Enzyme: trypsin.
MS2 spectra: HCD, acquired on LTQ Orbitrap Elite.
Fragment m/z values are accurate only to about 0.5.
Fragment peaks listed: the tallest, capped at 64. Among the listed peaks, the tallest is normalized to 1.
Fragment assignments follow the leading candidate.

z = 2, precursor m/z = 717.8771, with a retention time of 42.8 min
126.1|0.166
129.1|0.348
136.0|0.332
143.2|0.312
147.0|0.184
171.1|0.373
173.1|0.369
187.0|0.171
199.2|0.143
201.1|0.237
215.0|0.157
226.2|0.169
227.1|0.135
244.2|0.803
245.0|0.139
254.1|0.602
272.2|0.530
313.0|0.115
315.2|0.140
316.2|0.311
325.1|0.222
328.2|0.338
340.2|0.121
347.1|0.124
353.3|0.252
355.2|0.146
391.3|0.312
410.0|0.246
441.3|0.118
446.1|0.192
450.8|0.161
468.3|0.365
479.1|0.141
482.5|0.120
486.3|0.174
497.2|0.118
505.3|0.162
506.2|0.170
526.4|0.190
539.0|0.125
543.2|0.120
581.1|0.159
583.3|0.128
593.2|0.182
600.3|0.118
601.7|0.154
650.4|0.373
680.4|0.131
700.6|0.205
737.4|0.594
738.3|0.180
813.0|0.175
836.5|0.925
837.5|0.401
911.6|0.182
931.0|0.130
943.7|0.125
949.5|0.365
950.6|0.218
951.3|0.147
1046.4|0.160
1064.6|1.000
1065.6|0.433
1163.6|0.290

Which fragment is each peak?
y1 147.0, y3 391.3, y4 506.2, y5 593.2, y6 650.4, y7 737.4, y8 836.5, y9 949.5, y10 1064.6, y11 1163.6, b2 171.1, b3 272.2, b5 486.3, y1-H2O 129.1, y2-H2O 226.2, b4-H2O 353.3, b5-H2O 468.3, b10-H2O 911.6, a2 143.2, y2 or a3 244.2, b7-H2O or y13-H2O++ 680.4, y7 isotope 738.3, y8 isotope 837.5, y9 isotope 950.6, y10 isotope 1065.6

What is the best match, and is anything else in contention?
GLTVDIVSGSDFPK, near certain

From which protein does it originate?
Small GTP-binding protein (Ccel_3103, B8I069, Ruminiclostridium cellulolyticum), residues 329 to 342.

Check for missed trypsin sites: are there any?
None.

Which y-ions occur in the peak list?
y1, y3, y4, y5, y6, y7, y8, y9, y10 and y11.

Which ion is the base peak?
The peak at m/z 1064.6 is assigned to y10, which represents the last 10 residues (DIVSGSDFPK), charge 1+.